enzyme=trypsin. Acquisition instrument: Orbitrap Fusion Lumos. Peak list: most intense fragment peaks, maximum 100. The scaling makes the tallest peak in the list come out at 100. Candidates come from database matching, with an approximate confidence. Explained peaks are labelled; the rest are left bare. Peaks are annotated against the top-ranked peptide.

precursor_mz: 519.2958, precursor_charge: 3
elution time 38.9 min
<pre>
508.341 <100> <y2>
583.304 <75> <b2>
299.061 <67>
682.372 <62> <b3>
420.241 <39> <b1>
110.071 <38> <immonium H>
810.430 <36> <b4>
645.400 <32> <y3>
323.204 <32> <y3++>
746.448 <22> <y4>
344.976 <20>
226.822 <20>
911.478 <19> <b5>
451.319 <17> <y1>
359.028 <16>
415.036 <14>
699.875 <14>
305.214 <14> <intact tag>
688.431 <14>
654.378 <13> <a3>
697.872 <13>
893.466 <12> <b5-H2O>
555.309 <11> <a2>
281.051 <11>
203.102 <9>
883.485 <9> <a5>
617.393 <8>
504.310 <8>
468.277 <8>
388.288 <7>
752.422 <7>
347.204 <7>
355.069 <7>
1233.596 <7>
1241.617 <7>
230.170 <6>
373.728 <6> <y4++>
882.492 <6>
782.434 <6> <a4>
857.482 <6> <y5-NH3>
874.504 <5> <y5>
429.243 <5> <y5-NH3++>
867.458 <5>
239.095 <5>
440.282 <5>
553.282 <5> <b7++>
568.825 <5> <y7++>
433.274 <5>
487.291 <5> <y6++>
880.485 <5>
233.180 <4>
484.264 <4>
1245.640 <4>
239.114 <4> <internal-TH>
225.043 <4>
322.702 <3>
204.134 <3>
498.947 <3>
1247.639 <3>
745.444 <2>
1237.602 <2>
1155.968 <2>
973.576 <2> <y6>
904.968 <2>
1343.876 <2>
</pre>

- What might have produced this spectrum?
  1) [+304.2071]-DYVQTHGK[+304.2071], 99%

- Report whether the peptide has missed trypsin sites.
  The peptide contains none.

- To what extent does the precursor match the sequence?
  Expected m/z 519.2957; deviation +0.3 ppm.